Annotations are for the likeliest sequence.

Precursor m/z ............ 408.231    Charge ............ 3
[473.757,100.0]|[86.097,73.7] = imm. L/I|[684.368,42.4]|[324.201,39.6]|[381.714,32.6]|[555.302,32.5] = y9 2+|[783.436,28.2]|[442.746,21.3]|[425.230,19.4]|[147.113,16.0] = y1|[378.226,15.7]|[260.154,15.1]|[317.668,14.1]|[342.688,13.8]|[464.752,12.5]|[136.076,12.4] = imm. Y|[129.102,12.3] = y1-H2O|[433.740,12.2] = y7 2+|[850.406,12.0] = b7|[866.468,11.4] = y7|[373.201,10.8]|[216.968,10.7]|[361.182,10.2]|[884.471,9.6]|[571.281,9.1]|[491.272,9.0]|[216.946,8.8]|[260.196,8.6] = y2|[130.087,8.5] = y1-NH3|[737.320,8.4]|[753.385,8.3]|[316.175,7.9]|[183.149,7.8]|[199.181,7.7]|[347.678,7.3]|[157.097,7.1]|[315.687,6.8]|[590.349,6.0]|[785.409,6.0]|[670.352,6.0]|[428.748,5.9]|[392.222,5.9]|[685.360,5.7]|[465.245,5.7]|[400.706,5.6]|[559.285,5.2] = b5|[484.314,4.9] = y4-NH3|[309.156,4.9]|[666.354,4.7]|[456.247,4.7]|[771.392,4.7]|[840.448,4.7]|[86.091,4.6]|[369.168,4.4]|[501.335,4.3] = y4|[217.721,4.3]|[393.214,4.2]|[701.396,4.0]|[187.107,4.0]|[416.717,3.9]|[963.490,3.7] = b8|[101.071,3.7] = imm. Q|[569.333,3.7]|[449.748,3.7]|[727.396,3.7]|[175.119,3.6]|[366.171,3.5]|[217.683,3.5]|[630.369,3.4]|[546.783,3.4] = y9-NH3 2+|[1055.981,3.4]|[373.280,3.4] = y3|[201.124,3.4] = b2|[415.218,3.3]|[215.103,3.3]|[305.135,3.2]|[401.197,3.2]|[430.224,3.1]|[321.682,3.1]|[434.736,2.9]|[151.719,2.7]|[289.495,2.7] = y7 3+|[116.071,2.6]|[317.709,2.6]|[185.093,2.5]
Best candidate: ISRDSYQLLK
Posterior probability: 99%
Formula: C54H91N15O17
Calculated mass: 1221.6717 Da
Explained intensity: 27%
Protein: Transcription initiation factor TFIID subunit 5 (Taf5, F8VPY2)
Organism: Mus musculus
Observed mass: 1221.671 Da

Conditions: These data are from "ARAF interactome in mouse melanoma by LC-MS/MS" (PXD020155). The sample derives from Mus musculus. The sample: strain: NRAS-mutated mouse melanoma cells; material: cultured melanoma cells; medium: HAM F-12 with 10% fetal bovine serum; extract: anti-ARAF immunoprecipitation, on-bead tryptic digest. Peptides were produced with trypsin as the protease. Data were collected with HCD fragmentation on Q Exactive HF-X.